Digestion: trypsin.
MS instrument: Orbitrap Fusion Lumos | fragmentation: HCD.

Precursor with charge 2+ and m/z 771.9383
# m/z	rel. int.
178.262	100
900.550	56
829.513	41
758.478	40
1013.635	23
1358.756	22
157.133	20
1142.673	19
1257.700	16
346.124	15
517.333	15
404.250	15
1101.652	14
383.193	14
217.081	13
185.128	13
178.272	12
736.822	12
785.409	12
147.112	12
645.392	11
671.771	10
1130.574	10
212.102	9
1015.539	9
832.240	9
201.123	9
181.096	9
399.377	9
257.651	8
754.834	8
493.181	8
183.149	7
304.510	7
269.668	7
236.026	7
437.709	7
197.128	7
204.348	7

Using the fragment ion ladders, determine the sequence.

The precursor ion (m/z 771.9383, charge 2+) has a neutral mass of 1541.862 Da.

Starting from water plus a proton (19.018), the y series reads from the C-terminus:
y1 147.112: +128.094 = K
y? 404.250: +257.138 = a gap that could be E + K, or R + T
y? 517.333: +113.083 = L/I
y? 645.392: +128.059 = Q
y? 758.478: +113.086 = L/I
y? 829.513: +71.035 = A
y? 900.550: +71.037 = A
y? 1013.635: +113.085 = L/I
y? 1142.673: +129.038 = E
y? 1257.700: +115.027 = D
y? 1358.756: +101.056 = T
Last y ion to MH+: 184.11 = a gap that could be A + L/I

b series, read from the N-terminus, starting from a proton (1.007):
b2 185.128: +184.121 = a gap that could be A + L/I
b? 785.409: +600.281 = a gap, left open

These steps get as far as [gap 184.121]TDELAALQL[gap 257.138]K, leaving the gaps open. I and L are not distinguished.

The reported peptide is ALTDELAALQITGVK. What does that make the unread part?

Gap 184.121 -> AL (184.121)
Gap 257.138 -> TGV (257.138)
The peptide's calculated mass is 1541.866 Da.

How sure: firm
Ion assignments:
147.112 → y1+
404.250 → y4+
517.333 → y5+
645.392 → y6+
758.478 → y7+
829.513 → y8+
900.550 → y9+
1013.635 → y10+
1142.673 → y11+
1257.700 → y12+
1358.756 → y13+
185.128 → b2+
785.409 → b8+
383.193 → b4-H2O+
157.133 → a2+
217.081 → internal-TD
346.124 → internal-TDE